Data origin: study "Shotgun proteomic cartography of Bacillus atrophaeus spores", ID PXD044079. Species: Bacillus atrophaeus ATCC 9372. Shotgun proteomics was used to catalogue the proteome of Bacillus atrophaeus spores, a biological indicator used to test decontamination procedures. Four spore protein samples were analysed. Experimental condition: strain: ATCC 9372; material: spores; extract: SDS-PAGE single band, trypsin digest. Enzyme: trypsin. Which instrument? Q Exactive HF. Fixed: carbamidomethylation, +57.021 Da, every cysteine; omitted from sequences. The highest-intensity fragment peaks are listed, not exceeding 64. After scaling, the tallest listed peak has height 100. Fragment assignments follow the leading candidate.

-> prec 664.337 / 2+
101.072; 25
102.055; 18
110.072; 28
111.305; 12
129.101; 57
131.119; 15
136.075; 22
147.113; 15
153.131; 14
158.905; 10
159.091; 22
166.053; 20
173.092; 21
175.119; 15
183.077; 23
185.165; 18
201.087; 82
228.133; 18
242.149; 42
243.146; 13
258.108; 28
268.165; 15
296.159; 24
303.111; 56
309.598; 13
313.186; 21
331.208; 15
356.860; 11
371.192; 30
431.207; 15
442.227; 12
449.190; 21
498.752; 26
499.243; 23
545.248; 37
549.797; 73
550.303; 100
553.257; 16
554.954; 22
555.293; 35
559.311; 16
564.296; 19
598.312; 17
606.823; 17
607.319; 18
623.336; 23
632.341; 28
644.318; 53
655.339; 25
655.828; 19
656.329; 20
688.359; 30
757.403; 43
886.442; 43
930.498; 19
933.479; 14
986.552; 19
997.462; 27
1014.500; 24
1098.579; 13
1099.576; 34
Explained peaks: 201.087 -> b2; 303.111 -> y2; 644.318 -> y5; 757.403 -> y6; 886.442 -> y7; 242.149 -> int. LQ; 545.248 -> y4; 555.293 -> y9-H2O^2; 371.192 -> int. LQE; 258.108 -> int. QE; 110.072 -> imm(H); 632.341 -> precursor-CH4SO^2; 498.752 -> y8-H2O^2; 101.072 -> imm(Q); 296.159 -> b3-H2O; 1014.500 -> y8; 183.077 -> b2-H2O; 499.243 -> y8-NH3^2; 173.092 -> a2; 313.186 -> int. ALQ; 166.053 -> y1; 656.329 -> precursor-NH3^2 isotope; 564.296 -> y9^2; 655.828 -> precursor-NH3^2; 102.055 -> a1; 553.257 -> b5-H2O; 431.207 -> y3; 243.146 -> int. NK; 442.227 -> b4
Assignment: EALQELVNKHM(+15.99)
Chance of being right: 99%
Not ruled out: none in contention
Mods: oxidation on M11 | Chemical formula: C56H94N16O19S | Calculated monoisotopic mass: 1326.6602 Da | Cleavages seen: 9 of 10 | Residues whose order the peaks leave open: E1-A2